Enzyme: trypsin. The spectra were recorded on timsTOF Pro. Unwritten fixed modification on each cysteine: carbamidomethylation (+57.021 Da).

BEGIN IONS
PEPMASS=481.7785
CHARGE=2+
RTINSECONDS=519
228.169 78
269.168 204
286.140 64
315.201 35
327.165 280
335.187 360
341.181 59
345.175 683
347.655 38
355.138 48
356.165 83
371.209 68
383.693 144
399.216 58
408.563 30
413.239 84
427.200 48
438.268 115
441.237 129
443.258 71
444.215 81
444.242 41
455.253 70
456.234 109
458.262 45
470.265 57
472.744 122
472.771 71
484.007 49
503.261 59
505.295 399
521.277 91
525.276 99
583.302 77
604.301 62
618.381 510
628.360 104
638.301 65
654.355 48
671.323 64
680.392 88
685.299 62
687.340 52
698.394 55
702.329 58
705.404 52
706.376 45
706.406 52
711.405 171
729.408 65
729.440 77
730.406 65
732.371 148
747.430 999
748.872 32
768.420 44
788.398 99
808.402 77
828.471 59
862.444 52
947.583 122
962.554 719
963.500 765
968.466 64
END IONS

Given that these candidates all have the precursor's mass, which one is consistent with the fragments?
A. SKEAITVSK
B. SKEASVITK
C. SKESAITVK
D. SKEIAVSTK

Answer: D (SKEIAVSTK).

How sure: 0.99
Fragment annotation: 327.165 -> b3-18, 335.187 -> y3, 345.175 -> b3, 413.239 -> internal EIAV, 438.268 -> y8^2, 441.237 -> b4-17, 458.262 -> b4, 472.771 -> parent-18^2, 505.295 -> y5, 618.381 -> y6, 628.360 -> b6, 729.408 -> y7-18, 730.406 -> y7-17, 747.430 -> y7, 962.554 -> parent